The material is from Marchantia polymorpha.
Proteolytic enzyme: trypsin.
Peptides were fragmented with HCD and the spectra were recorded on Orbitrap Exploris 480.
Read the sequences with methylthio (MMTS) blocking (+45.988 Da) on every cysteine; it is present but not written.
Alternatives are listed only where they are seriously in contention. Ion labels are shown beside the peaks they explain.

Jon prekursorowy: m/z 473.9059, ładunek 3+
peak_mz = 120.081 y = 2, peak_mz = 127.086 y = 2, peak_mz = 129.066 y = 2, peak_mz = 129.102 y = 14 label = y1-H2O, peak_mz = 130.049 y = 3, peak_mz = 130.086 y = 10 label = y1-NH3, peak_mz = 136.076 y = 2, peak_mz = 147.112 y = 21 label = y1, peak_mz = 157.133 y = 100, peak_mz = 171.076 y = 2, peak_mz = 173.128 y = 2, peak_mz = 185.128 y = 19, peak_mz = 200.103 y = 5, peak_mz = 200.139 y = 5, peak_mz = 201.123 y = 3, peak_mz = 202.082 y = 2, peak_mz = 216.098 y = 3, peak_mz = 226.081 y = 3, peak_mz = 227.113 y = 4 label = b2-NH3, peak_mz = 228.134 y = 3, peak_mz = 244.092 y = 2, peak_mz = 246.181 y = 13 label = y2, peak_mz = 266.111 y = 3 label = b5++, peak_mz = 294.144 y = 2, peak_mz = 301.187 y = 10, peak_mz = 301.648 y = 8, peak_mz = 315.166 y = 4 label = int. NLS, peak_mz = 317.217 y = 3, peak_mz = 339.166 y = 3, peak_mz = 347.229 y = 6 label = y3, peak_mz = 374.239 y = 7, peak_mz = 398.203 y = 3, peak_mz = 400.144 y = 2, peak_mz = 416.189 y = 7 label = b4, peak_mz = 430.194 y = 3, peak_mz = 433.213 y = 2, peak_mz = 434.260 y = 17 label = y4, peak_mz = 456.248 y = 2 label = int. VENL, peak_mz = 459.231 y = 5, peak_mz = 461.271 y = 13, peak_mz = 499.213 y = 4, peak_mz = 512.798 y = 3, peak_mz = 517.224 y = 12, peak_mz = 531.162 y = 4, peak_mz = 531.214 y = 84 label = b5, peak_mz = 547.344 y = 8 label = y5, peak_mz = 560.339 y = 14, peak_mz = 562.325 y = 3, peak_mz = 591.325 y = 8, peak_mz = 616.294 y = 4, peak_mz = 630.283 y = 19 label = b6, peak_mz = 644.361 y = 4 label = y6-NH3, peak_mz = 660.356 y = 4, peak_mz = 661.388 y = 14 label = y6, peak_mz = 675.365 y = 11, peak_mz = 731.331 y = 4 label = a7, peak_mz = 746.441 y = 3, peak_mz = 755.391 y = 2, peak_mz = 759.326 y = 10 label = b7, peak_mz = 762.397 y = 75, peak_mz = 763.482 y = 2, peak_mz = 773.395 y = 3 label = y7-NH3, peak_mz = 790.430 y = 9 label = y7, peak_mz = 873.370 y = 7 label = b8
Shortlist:
#1 SRGDDVENLSTVK (confidence 99%)
Calculated monoisotopic mass: 1418.7001 Da
Precursor error: -3.0 ppm
From protein: Uncharacterized protein (AXG93_4456s1020, A0A176VQP5)
Location: 302-314
Neutral mass: 1418.696 Da
Stretches of unproven order: S1-D4